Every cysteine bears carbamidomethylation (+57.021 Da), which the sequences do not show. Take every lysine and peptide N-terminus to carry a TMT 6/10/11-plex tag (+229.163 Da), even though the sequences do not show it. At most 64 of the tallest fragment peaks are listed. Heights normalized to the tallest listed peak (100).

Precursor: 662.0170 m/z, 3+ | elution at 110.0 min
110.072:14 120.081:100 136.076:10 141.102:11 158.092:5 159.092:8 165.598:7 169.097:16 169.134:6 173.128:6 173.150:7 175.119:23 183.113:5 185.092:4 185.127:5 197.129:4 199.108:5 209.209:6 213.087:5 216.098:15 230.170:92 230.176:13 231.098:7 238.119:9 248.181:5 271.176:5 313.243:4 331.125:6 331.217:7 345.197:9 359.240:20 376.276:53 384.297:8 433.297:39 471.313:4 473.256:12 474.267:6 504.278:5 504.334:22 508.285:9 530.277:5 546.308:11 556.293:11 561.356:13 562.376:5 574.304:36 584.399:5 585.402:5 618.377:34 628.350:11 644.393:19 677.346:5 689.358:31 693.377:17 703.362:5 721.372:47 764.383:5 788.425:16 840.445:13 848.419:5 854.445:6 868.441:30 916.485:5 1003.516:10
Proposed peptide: DQTFFLSQVSQDALR 99%
Molecular formula: C85[13C]4H139N22[15N]O28
Error: +1.4 ppm
Bond coverage: 12 of 14
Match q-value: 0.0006
Source protein: Mitochondrial tRNA-specific 2-thiouridylase 1 (TRMU, O75648)
Residues: 172-186
Organism: Homo sapiens
Identified fragments:
- imm. F, 120.081
- cleaved tag, 230.170
- b(4)+, 721.372
- b(3)+, 574.304
- y(6)+, 689.358
- b(5)+, 868.441
- y(1)+, 175.119
- y(3)+, 359.240
- a(4)+, 693.377
- y(7)+, 788.425
- SQ internal, 216.098
- a(5)+, 840.445
- b(2)+, 473.256
- a(3)+, 546.308
- b(3)-H2O+, 556.293
- y(9)+, 1003.516
- b(1)+, 345.197
- y(4)+, 474.267
- SQD internal, 331.125
- y(8)+, 916.485
- b(4)-H2O+, 703.362
- y(1)-NH3+, 158.092
- y(2)-NH3+, 271.176
- AL internal, 185.127

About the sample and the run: The specimen is from Homo sapiens. Sample details: run type: fraction series; material: cells; fraction: 5. Digestion enzyme: trypsin. Instrument and fragmentation method: Q Exactive HF, HCD.